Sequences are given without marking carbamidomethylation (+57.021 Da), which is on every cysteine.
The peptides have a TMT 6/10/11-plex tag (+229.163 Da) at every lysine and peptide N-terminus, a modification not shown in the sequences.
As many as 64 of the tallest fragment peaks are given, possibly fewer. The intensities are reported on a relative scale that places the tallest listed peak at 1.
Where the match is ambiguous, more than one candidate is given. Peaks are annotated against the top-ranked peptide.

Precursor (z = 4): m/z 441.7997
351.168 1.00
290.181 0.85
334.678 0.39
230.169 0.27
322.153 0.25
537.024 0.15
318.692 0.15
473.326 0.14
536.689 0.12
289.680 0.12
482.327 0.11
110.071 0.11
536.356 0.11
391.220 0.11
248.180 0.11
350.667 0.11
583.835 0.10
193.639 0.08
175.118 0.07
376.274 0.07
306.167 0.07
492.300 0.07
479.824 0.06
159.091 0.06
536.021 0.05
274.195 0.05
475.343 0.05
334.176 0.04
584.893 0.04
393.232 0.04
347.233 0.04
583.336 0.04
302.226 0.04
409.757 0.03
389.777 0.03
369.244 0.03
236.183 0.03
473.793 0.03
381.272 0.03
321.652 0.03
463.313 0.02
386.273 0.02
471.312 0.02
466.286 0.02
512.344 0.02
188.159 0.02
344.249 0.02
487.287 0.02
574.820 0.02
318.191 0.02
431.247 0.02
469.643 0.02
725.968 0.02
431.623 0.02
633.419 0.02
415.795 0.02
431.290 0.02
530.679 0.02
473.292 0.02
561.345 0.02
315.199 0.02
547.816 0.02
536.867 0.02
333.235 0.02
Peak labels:
193.64: b1++
230.17: tag ion
347.23: b4++
376.27: y1
386.27: b1
415.80: y3++
431.29: b7+++
431.62: b7+++ isotope
471.31: y4-NH3++
473.33: y2
479.82: y4++
482.33: b2-NH3
584.89: y6++
633.42: y7++
Call: RLPPIQKPK (90%)
Modified residues: only the fixed ones
Monoisotopic mass: 1763.1754 Da
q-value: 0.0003
Neutral mass: 1763.170 Da
Residues whose order the peaks leave open: none

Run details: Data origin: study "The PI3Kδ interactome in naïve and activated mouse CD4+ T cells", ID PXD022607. Sample species: Mus musculus. Enzyme: trypsin. The peptide ions were fragmented by HCD; the mass spectrometer was Q Exactive Plus.